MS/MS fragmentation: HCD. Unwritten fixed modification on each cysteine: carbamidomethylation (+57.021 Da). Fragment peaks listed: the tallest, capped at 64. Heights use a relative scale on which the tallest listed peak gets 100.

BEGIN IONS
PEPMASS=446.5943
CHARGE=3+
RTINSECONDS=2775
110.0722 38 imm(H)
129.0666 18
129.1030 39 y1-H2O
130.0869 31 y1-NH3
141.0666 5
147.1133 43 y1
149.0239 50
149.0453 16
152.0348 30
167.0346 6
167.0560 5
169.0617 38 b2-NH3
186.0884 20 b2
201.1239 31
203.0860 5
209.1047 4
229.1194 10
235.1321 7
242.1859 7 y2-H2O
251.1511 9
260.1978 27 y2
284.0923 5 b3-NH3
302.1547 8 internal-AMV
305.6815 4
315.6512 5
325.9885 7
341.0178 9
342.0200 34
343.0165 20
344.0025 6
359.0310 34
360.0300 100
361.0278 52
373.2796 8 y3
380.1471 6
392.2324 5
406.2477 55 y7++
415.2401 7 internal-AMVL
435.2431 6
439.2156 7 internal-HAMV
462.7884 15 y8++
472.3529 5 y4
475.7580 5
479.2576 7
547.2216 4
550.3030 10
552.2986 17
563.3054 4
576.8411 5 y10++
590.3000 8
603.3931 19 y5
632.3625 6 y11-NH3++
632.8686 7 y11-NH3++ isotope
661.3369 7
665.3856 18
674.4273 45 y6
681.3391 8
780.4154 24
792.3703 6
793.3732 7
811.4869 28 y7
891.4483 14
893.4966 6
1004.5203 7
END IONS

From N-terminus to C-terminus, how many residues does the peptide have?
Its length is 12 residues.

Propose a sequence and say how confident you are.
GQDLLHAMVLLK
Confidence: 99%

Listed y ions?
y1, y2, y3, y4, y5, y6, y7, y8 and y10.

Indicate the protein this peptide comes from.
TIR domain-containing adapter molecule 1 (TICAM1, Q8IUC6), residues 39 to 50.

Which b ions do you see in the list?
b2.